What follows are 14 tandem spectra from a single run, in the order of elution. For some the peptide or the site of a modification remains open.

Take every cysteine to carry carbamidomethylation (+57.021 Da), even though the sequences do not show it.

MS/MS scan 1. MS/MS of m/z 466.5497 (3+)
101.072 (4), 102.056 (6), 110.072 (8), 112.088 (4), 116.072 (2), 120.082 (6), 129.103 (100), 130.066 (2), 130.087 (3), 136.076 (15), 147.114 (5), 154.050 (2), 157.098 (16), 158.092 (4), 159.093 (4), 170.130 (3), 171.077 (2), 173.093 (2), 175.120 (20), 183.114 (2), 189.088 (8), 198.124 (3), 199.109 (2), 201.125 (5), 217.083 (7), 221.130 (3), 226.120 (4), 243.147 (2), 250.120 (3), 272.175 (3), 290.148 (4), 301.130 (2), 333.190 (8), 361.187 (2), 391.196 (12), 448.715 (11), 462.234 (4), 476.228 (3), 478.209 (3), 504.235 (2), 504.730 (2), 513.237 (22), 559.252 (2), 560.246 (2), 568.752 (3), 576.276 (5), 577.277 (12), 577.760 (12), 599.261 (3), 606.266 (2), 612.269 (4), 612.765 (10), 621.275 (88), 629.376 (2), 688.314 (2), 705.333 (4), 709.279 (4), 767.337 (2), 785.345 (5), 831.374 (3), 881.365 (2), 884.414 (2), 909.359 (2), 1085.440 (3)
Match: GVSEEANLNETGR with a sodium ion in place of a proton (+21.982 Da) (unlocalised) - 0.90
Ion assignments:
- 102.056: Imm-E
- 112.088: Imm-R-NH3
- 129.103: a2
- 157.098: b2
- 158.092: y1-NH3
- 175.120: y1
- 189.088: internal-SE-CO
- 217.083: internal-SE
- 226.120: b3-H2O
- 333.190: y3
- 462.234: y4
- 504.235: y9-H2O++
- 513.237: y9++
- 559.252: y5-NH3
- 568.752: y10-H2O++
- 576.276: y5
- 577.760: y10++
- 612.269: y11-H2O++
- 612.765: y11-NH3++
- 621.275: y11++
- 709.279: b7

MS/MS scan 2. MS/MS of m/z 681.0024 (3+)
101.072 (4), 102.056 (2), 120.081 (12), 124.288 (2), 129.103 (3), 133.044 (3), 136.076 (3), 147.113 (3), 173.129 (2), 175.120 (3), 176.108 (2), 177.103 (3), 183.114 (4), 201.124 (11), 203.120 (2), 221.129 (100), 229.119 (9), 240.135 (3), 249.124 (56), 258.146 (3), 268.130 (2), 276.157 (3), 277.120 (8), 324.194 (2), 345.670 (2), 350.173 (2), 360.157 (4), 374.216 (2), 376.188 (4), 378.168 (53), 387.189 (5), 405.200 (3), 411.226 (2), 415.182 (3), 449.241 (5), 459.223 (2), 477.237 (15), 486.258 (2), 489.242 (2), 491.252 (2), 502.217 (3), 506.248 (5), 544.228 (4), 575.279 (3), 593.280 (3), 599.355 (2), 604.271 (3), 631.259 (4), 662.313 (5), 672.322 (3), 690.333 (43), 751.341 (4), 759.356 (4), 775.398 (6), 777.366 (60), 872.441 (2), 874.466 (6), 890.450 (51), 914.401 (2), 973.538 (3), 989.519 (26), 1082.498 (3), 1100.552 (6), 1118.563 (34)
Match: KVNSAVVTCPAYFN(+0.98)DAQR - 0.75
Ion assignments:
- 101.072: Imm-Q
- 120.081: Imm-F
- 133.044: Imm-C(cam)
- 136.076: Imm-Y
- 175.120: y1
- 374.216: y3
- 489.242: y4
- 599.355: b6
- 604.271: y5
- 751.341: y6
- 914.401: y7
- 1082.498: y9

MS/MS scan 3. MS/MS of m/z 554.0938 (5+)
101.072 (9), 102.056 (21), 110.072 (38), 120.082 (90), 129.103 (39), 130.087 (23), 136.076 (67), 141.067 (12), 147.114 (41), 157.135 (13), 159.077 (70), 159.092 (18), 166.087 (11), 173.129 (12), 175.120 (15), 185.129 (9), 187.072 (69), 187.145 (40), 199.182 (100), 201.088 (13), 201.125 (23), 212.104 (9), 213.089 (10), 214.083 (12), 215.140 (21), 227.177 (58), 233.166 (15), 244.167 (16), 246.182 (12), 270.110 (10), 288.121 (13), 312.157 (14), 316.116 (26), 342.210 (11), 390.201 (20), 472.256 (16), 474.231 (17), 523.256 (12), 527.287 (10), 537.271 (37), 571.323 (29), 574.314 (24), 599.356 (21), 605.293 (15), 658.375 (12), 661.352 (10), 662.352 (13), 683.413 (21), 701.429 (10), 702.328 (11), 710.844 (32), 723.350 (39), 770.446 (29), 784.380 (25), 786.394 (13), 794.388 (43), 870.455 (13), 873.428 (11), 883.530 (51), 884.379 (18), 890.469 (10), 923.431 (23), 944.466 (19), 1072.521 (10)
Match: KQNTVIADTLIFPNHQASPDHVYR via the M+2 peak - 0.99
Ion assignments:
- 101.072: Imm-Q
- 110.072: Imm-H
- 120.082: Imm-F
- 136.076: Imm-Y
- 175.120: y1
- 270.110: internal-ADT-H2O
- 288.121: internal-ADT
- 472.256: b4
- 474.231: y12+++
- 523.256: y13+++
- 571.323: b5
- 574.314: y4
- 599.356: b11++
- 605.293: y10++
- 702.328: y12-NH3++
- 710.844: y12++
- 784.380: y13++
- 786.394: y6
- 873.428: y7
- 944.466: y8
- 1072.521: y9

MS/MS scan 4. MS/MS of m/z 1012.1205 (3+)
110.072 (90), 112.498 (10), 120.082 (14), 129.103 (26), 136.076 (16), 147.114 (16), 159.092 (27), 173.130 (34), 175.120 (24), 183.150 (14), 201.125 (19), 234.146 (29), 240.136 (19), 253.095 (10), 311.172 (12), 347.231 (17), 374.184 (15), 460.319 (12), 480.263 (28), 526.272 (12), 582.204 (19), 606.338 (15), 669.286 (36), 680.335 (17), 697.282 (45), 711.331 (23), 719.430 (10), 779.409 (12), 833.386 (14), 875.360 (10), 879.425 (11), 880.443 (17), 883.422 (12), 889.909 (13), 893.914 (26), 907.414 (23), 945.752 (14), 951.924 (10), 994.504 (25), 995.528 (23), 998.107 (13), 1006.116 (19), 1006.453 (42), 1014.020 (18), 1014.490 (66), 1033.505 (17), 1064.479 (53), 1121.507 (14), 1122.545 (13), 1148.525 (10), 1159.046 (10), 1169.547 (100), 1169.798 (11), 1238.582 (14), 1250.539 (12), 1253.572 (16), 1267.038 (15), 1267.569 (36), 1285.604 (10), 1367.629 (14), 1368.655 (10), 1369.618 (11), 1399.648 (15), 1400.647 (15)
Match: TVEDDHPIPEDVHENYQNTVAEFASR with a sodium ion in place of a proton (+21.982 Da) (unlocalised) - 0.90
Ion assignments:
- 110.072: Imm-H
- 120.082: Imm-F
- 136.076: Imm-Y
- 173.130: a2
- 175.120: y1
- 201.125: b2
- 253.095: internal-DH
- 480.263: y4
- 669.286: a6
- 680.335: y6
- 697.282: b6
- 779.409: y7
- 833.386: y14++
- 875.360: b15++
- 879.425: a8
- 880.443: y8
- 907.414: b8
- 994.504: y9
- 1006.116: precursor-H2O+++
- 1006.453: precursor-NH3+++
- 1064.479: y18++
- 1122.545: y10
- 1169.547: y20++
- 1285.604: y11
- 1399.648: y12
- 1400.647: y12 isotope

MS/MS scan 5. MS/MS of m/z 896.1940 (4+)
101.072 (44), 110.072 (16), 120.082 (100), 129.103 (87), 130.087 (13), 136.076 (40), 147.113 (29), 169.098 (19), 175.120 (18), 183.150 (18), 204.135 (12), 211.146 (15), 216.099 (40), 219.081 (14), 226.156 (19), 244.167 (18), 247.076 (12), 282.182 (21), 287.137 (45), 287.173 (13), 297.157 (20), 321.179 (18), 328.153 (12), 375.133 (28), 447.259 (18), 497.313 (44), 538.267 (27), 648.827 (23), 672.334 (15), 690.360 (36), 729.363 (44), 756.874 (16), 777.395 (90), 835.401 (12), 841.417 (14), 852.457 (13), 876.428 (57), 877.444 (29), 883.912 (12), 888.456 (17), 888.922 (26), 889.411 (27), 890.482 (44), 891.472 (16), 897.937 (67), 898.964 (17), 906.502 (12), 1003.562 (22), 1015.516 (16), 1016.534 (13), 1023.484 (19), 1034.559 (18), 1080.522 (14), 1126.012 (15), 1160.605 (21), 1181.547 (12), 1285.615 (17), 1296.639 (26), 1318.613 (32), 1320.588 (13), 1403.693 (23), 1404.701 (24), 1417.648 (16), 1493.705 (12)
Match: TGKPLPPSQQPAQATSPKPEDGSSNGFFGGFFSSK via the M+1 peak - 0.85
Ion assignments:
- 101.072: Imm-Q
- 120.082: Imm-F
- 129.103: y1-H2O
- 130.087: y1-NH3
- 147.113: y1
- 287.173: b3
- 297.157: internal-QPA
- 321.179: y3
- 328.153: y6-NH3++
- 497.313: b5
- 538.267: internal-PPSQQ
- 672.334: y6
- 729.363: y7
- 876.428: y8
- 906.502: b9
- 1016.534: b10-H2O
- 1023.484: y9
- 1034.559: b10
- 1080.522: y10
- 1126.012: y22++
- 1181.547: y23-NH3++

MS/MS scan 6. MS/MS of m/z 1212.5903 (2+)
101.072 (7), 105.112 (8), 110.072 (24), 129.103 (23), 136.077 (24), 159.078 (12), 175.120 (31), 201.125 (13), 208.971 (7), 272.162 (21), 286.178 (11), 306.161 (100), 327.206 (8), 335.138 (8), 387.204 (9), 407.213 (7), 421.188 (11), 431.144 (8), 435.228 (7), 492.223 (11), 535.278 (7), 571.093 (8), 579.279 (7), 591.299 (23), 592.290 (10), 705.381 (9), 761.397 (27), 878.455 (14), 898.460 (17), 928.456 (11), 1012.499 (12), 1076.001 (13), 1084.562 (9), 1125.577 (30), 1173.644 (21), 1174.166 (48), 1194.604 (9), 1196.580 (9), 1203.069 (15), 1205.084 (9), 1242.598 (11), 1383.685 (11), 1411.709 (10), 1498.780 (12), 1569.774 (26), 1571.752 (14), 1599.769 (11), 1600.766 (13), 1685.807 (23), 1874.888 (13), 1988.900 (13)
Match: SAIYNGMSTSGLDLNHGIVADMR via the M+2 peak - 0.98
Ion assignments:
- 110.072: Imm-H
- 136.077: Imm-Y
- 159.078: b2
- 175.120: y1
- 272.162: b3
- 306.161: y2
- 335.138: internal-YNG
- 421.188: y3
- 435.228: b4
- 492.223: y4
- 591.299: y5
- 761.397: y7
- 898.460: y8
- 928.456: y18-H2O++
- 1012.499: y9
- 1076.001: y20++
- 1125.577: y10
- 1203.069: precursor-NH3++
- 1685.807: y16

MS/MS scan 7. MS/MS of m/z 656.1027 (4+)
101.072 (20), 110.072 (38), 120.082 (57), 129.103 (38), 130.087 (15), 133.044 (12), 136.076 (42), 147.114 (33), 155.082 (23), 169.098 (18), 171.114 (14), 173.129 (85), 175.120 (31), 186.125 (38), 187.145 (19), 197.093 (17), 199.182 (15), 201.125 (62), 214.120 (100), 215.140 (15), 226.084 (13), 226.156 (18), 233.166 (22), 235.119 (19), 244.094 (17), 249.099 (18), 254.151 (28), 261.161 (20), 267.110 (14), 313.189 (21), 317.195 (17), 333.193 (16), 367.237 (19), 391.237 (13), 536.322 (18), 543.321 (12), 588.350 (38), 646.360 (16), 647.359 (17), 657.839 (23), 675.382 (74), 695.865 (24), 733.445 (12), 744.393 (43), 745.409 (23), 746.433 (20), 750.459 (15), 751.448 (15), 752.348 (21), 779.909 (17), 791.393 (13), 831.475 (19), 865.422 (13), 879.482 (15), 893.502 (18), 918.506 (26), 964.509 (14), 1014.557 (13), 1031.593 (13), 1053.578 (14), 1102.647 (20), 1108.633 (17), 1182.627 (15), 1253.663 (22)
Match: QHVLNCLVQNEPGVLSGVSGTLAAR via the M+2 peak - 0.90
Ion assignments:
- 101.072: a1
- 110.072: Imm-H
- 133.044: Imm-C(cam)
- 175.120: y1
- 249.099: b2-NH3
- 254.151: internal-PGV
- 317.195: y3
- 367.237: internal-PGVL
- 588.350: y6
- 675.382: y7
- 752.348: b6
- 831.475: y9
- 918.506: y10
- 964.509: b8
- 1014.557: y11-NH3
- 1031.593: y11

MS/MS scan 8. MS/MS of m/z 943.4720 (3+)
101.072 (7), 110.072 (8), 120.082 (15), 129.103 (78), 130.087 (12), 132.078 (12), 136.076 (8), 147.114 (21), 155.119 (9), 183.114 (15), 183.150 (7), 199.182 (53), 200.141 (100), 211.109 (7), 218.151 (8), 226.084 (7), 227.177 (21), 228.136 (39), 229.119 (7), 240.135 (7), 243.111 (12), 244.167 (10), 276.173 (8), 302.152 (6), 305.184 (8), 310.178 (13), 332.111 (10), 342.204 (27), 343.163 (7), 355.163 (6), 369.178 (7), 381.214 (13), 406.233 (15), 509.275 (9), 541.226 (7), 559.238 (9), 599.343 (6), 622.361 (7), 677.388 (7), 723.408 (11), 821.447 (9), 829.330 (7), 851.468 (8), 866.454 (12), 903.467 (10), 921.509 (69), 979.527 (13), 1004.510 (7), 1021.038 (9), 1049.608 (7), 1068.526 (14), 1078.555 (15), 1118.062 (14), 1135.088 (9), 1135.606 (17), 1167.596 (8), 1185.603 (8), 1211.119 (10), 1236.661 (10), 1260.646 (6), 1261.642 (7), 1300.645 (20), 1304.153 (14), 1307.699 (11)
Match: NLDDTIDSEKLEEEFKPFGTITSAK via the M+1 peak - 0.99
Ion assignments:
- 120.082: Imm-F
- 129.103: y1-H2O
- 130.087: y1-NH3
- 147.114: y1
- 200.141: a2
- 211.109: b2-NH3
- 218.151: y2
- 228.136: b2
- 229.119: internal-LD
- 276.173: internal-FK
- 302.152: internal-PFG
- 305.184: y3
- 332.111: internal-DDT
- 343.163: b3
- 406.233: y4
- 541.226: b5-H2O
- 559.238: b5
- 677.388: y7
- 921.509: y9
- 1021.038: y18++
- 1049.608: y10
- 1078.555: y19++
- 1135.088: y20++
- 1185.603: y21++
- 1300.645: y23++
- 1307.699: y12-H2O

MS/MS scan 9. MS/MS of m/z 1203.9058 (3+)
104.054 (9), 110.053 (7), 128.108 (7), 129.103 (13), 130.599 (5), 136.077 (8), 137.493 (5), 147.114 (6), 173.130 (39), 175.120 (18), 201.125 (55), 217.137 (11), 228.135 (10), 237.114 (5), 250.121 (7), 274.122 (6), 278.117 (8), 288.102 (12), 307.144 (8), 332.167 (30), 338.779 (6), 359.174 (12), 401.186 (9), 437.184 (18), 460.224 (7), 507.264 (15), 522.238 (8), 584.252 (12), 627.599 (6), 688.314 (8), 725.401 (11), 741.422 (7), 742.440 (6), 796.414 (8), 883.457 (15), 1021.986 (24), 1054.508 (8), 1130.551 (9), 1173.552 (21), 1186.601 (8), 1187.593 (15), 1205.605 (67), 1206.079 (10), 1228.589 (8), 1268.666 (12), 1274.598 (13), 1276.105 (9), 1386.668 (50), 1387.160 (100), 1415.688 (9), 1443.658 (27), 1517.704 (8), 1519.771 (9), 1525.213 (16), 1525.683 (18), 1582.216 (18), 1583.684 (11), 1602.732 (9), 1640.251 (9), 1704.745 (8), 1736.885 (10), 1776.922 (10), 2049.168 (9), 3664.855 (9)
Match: TVMINYNPETVSTDYDEADRLYFEPINLER via the M+2 peak - 0.85; else TVMIN(+0.98)YNPETVSTDYDEADRLYFEPINLER via the M+1 peak - 0.05
A deamidated peptide is hard to tell from a heavier isotope of the unmodified one.
Ion assignments, assuming the first:
- 104.054: Imm-M
- 136.077: Imm-Y
- 173.130: a2
- 175.120: y1
- 201.125: b2
- 332.167: b3
- 359.174: internal-MIN
- 522.238: internal-MINY
- 725.401: y11++
- 741.422: y6
- 1021.986: y16++
- 1173.552: y19++
- 1386.668: y23++
- 1387.160: y23++ isotope
- 1443.658: y24++
- 1525.213: y25++
- 1582.216: y26++

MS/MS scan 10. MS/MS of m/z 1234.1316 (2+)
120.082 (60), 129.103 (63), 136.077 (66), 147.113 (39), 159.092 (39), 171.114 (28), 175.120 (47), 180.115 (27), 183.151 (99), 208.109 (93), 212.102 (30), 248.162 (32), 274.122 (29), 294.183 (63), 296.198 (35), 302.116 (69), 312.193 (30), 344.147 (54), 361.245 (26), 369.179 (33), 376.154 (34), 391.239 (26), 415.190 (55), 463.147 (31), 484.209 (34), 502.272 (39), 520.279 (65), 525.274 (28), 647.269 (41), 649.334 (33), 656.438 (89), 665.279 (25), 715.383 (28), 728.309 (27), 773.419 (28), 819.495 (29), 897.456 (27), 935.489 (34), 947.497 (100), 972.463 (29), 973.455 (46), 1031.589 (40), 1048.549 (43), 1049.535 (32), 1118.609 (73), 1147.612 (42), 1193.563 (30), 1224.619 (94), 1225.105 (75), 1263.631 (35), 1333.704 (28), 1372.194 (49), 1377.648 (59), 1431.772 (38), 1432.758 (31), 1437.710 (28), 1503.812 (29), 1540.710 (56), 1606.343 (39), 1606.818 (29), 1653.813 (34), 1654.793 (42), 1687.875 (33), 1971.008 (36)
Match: DDLASYLGQAVDVSPDYPVVITK via the M+2 peak - 0.98
Ion assignments:
- 129.103: y1-H2O
- 136.077: Imm-Y
- 147.113: y1
- 248.162: y2
- 296.198: internal-PVV
- 344.147: b3
- 361.245: y3
- 376.154: internal-PDY
- 415.190: b4
- 484.209: b5-H2O
- 647.269: b6-H2O
- 656.438: y6
- 665.279: b6
- 819.495: y7
- 1031.589: y9
- 1118.609: y10
- 1224.619: precursor-NH3++
- 1431.772: y13
- 1687.875: y16

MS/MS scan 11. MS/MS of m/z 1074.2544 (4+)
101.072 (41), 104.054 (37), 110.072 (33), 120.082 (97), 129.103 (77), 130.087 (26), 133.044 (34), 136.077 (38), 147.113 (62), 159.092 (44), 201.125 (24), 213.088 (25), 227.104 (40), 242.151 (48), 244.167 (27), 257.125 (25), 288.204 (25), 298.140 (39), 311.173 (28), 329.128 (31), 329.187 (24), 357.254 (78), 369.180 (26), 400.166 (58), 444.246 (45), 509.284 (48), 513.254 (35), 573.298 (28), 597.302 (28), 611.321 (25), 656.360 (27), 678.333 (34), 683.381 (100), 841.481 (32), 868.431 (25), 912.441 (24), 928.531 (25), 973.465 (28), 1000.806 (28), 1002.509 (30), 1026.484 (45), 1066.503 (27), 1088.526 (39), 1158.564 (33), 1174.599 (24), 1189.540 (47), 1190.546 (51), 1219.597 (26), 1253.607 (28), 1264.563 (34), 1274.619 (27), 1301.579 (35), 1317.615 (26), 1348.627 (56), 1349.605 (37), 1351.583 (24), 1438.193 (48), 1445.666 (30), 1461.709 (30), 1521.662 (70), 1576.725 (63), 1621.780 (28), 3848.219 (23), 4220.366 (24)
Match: KVEGLSNLSCMEIDPEAAMSDLQQQAQQYNNDPNDPLK via the M+3 peak - 0.85
Ion assignments:
- 101.072: Imm-Q
- 104.054: Imm-M
- 129.103: y1-H2O
- 130.087: y1-NH3
- 133.044: Imm-C(cam)
- 136.077: Imm-Y
- 147.113: y1
- 298.140: internal-PEA
- 357.254: y3
- 369.180: internal-PEAA
- 683.381: y6
- 841.481: b8
- 912.441: y8
- 1026.484: y9
- 1088.526: b10
- 1189.540: y10
- 1190.546: y10 isotope
- 1219.597: b11
- 1317.615: y11
- 1348.627: b12
- 1349.605: y24-NH3++
- 1445.666: y12
- 1461.709: b13
- 1576.725: b14

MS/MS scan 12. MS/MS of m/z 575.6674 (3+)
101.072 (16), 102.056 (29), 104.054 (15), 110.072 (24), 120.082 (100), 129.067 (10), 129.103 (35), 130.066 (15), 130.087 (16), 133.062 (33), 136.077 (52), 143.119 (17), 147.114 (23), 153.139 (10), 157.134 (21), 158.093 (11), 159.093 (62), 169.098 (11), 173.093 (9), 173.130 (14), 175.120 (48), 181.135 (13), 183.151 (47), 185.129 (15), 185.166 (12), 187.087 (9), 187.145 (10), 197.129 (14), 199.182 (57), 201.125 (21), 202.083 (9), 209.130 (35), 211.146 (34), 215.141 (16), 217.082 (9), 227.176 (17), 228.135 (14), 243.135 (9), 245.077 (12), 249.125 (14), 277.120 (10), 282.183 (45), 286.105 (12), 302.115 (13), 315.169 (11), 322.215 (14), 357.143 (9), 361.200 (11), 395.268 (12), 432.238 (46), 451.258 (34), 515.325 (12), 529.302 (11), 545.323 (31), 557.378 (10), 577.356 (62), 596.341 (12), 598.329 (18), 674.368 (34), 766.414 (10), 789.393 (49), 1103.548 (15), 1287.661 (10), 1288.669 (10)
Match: LIPLAISNLDEIAWR via the M+1 peak - 0.99
Ion assignments:
- 102.056: Imm-E
- 158.093: y1-NH3
- 159.093: Imm-W
- 175.120: y1
- 199.182: a2
- 227.176: b2
- 282.183: internal-PLA
- 315.169: internal-ISN
- 361.200: y2
- 395.268: internal-IPLA
- 432.238: y3
- 545.323: y4
- 596.341: internal-PLAISN
- 674.368: y5
- 789.393: y6
- 1103.548: y9

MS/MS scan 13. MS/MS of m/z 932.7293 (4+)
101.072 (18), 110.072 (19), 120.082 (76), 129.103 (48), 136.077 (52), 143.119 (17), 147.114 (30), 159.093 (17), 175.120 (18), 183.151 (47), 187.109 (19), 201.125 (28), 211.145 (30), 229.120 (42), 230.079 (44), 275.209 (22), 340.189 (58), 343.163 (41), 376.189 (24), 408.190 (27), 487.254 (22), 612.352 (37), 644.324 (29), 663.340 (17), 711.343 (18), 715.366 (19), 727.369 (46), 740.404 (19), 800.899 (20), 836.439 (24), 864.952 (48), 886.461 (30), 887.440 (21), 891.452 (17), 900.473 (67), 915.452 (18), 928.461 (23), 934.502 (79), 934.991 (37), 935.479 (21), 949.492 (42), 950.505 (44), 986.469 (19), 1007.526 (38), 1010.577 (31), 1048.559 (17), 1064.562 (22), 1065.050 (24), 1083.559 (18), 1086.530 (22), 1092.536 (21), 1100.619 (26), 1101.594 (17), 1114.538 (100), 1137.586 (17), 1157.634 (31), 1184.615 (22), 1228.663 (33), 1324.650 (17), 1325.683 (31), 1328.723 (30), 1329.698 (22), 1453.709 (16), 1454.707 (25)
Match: LDAGMRPGSTQPLEFLDVAGGTGDIAFGLLDHAEKK via the M+1 peak - 0.99
Ion assignments:
- 101.072: Imm-Q
- 110.072: Imm-H
- 120.082: Imm-F
- 129.103: y1-H2O
- 147.114: y1
- 183.151: internal-PL-CO
- 201.125: a2
- 211.145: internal-PL
- 229.120: b2
- 275.209: y2
- 340.189: internal-PLE
- 343.163: internal-PGST
- 376.189: internal-FLD
- 487.254: internal-PLEF
- 612.352: y5
- 644.324: b6
- 715.366: internal-PLEFLD
- 727.369: y6
- 800.899: b15++
- 836.439: y16++
- 864.952: y17++
- 891.452: y18-H2O++
- 900.473: y18++
- 986.469: b10
- 1007.526: y20++
- 1010.577: y9
- 1114.538: b11
- 1137.586: y22++
- 1157.634: y10
- 1228.663: y11
- 1324.650: b13
- 1453.709: b14
- 1454.707: b14 isotope

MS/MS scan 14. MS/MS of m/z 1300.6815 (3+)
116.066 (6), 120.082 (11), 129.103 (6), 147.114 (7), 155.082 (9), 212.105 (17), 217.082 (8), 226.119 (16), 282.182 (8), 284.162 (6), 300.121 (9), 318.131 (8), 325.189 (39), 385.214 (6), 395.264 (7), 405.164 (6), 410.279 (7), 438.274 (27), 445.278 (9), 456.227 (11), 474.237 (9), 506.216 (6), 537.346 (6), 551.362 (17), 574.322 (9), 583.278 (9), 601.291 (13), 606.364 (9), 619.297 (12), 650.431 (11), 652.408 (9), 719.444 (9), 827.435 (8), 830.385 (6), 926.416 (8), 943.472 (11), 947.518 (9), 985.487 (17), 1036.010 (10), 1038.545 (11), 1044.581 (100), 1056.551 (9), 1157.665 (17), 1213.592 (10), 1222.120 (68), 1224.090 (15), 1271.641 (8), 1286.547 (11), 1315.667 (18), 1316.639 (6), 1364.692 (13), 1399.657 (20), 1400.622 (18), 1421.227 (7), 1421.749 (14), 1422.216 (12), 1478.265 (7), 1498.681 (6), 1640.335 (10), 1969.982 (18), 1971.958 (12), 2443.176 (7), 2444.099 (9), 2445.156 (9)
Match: LSTTDTPNLLIVSVPGAFTPTCTESHLPPYLENLAK via the M+3 peak - 0.90
Ion assignments:
- 120.082: Imm-F
- 129.103: y1-H2O
- 147.114: y1
- 155.082: internal-PG
- 212.105: internal-PN
- 217.082: internal-TD
- 226.119: internal-PGA
- 284.162: b3-H2O
- 300.121: internal-TTD-H2O
- 318.131: internal-TTD
- 325.189: internal-PNL
- 385.214: b4-H2O
- 405.164: internal-STTD
- 438.274: internal-PNLL
- 445.278: y4
- 474.237: internal-PGAFT
- 574.322: y5
- 601.291: b6-H2O
- 619.297: b6
- 830.385: b8
- 943.472: b9
- 947.518: y8
- 985.487: y17++
- 1036.010: y18++
- 1038.545: b10-H2O
- 1044.581: y9
- 1056.551: b10
- 1157.665: y10
- 1213.592: y22-NH3++
- 1222.120: y22++
- 1271.641: y23++
- 1364.692: y25++
- 1421.227: y26++
- 1969.982: y17
- 2443.176: y22

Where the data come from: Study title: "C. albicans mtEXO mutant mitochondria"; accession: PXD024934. The sample analysed here came from Candida albicans. Conditions of this sample: material: isolated mitochondria; extract: FASP trypsin digest. Digest: trypsin. Instrument: LTQ Orbitrap Elite; fragmentation: HCD.